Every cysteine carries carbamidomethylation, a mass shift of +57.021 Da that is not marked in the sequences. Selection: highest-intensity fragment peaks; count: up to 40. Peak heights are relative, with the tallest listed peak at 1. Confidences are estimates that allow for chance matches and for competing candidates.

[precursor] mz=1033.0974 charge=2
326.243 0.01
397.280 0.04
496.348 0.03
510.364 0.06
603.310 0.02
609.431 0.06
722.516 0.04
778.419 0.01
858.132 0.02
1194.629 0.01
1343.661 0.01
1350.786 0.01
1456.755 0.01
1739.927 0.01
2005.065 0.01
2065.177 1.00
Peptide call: VILALVLPFHPYVENVGGK
Reliability: strong
Modified residues: none
Calculated monoisotopic mass: 2064.1772 Da
Share of listed intensity explained: 93%
Bond coverage: 6 of 18
Order taken from the database: V1-L3, P8-V13, E14-K19
Annotation:
m/z 326.24: b3
m/z 397.28: b4
m/z 510.36: b5
m/z 603.31: y6
m/z 609.43: b6
m/z 722.52: b7
m/z 778.42: y14²⁺
m/z 1343.66: y12
m/z 1456.76: y13
m/z 1739.93: y16
m/z 2065.18: parent

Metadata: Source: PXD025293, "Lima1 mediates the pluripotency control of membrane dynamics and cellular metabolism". Taxon: Mus musculus. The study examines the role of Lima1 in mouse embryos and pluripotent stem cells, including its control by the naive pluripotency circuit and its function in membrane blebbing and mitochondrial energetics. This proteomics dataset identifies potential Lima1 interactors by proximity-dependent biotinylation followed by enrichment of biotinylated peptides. The proteins underwent trypsin digestion. The experiment used timsTOF Pro as its mass spectrometer. These are deconvoluted peaks, so an ion of higher charge, the precursor included, can appear at its 1+ m/z.